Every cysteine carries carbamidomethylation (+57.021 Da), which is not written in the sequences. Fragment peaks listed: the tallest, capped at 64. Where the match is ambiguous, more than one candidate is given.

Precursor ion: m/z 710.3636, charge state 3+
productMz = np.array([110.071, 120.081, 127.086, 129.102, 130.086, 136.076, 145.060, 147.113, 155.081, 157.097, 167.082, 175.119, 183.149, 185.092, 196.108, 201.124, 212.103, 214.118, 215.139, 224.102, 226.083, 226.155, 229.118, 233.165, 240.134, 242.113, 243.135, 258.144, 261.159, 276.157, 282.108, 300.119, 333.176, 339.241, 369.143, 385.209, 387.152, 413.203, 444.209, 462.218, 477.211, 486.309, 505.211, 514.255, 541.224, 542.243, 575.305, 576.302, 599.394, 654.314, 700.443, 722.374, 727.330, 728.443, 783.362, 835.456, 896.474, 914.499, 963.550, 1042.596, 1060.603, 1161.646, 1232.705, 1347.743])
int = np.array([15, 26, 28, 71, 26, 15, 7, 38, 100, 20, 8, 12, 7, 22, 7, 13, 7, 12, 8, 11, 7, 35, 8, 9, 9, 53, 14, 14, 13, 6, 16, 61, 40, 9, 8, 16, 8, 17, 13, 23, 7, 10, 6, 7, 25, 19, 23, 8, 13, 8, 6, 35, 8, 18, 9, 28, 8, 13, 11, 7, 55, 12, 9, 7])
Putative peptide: PGSPSDLENATPKLFLEGEK [99%]
PTMs: none; Elemental formula: C94H149N23O33; Bond coverage: 16 of 19; Measured neutral mass: 2128.069 Da
Labelled peaks:
m/z 147.11: y(1)
m/z 276.16: y(2)
m/z 333.18: y(3)
m/z 462.22: y(4)
m/z 575.31: y(5)
m/z 722.37: y(6)
m/z 835.46: y(7)
m/z 963.55: y(8)
m/z 1060.60: y(9)
m/z 1161.65: y(10)
m/z 1232.71: y(11)
m/z 155.08: b(2)
m/z 242.11: b(3)
m/z 541.22: b(6)
m/z 654.31: b(7)
m/z 783.36: b(8)
m/z 129.10: y(1)-H2O
m/z 130.09: y(1)-NH3
m/z 258.14: y(2)-H2O
m/z 444.21: y(4)-H2O
m/z 1042.60: y(9)-H2O
m/z 224.10: b(3)-H2O
m/z 127.09: a(2)
m/z 214.12: a(3)
m/z 145.06: internal GS
m/z 157.10: internal SP-CO
m/z 167.08: internal SP-H2O
m/z 185.09: internal SP
m/z 201.12: internal DL-CO
m/z 215.14: internal LE-CO
m/z 226.16: internal PK
m/z 229.12: internal DL
m/z 233.17: internal LF-CO
m/z 243.14: internal LE
m/z 261.16: internal LF
m/z 282.11: internal PSD-H2O
m/z 300.12: internal PSD
m/z 339.24: internal PKL
m/z 387.15: internal SPSD
m/z 413.20: internal PSDL
m/z 486.31: internal PKLF
m/z 542.24: internal PSDLE
m/z 599.39: internal PKLFL
m/z 120.08: imm. F

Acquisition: Experimental condition: run type: standard. How were the ions fragmented? By HCD. No biological sample was used; the peptides were synthesised.